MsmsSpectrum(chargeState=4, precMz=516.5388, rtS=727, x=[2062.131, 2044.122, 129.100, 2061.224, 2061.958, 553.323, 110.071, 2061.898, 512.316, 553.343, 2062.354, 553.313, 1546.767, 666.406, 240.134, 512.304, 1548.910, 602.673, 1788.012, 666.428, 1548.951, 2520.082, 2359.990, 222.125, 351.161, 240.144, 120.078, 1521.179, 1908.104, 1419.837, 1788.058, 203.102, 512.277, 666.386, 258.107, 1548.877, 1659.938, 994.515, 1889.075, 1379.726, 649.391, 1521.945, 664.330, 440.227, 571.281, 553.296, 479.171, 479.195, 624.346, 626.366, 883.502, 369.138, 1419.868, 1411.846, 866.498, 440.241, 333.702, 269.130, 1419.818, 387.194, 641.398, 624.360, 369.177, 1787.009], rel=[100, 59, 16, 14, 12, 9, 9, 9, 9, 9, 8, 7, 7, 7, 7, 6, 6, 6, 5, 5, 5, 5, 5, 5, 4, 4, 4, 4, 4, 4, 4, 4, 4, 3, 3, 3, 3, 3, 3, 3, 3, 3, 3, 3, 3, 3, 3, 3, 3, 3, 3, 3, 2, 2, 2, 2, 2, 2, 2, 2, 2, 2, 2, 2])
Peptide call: EKEQEIERLNKLLRQH, probability 99%
PTMs: none | Elemental formula: C88H151N29O28 | Theoretical neutral mass: 2062.1283 Da | Intensity explained: 17% | Bonds covered: 8 of 15 | From protein: Voltage-gated hydrogen channel 1 (HVCN1, Q96D96) | Location: 251-266 | Taxon: Homo sapiens | Precursor neutral mass: 2062.126 Da
Assigned peaks:
553.323,y4+
110.071,immonium H
666.406,y5+
240.134,b2-H2O+
1548.910,y12+
602.673,y14+++
1788.012,y14-H2O+
1908.104,b15+
512.277,precursor-NH3++++
1659.938,y13-NH3+
1379.726,b11-H2O+
649.391,y5-NH3+
1419.868,y11+
440.241,y3+
333.702,y5++
387.194,b3+
369.177,b3-H2O+

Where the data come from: Sample origin: Homo sapiens. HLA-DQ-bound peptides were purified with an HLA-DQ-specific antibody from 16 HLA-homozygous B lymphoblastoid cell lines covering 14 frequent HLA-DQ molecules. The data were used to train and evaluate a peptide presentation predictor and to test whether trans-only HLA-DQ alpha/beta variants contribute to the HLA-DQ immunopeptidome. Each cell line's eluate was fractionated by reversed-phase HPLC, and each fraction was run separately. Recorded for this sample: run type: fraction series; strain: IHW09060; material: HLA-homozygous B lymphoblastoid cells; medium: RPMI with 15% fetal bovine serum and sodium pyruvate; extract: HLA-DQ-bound peptides (SPVL3 antibody affinity eluate); fraction: RP-HPLC fraction 21. Protease: none. What were the spectra measured on? TripleTOF 5600.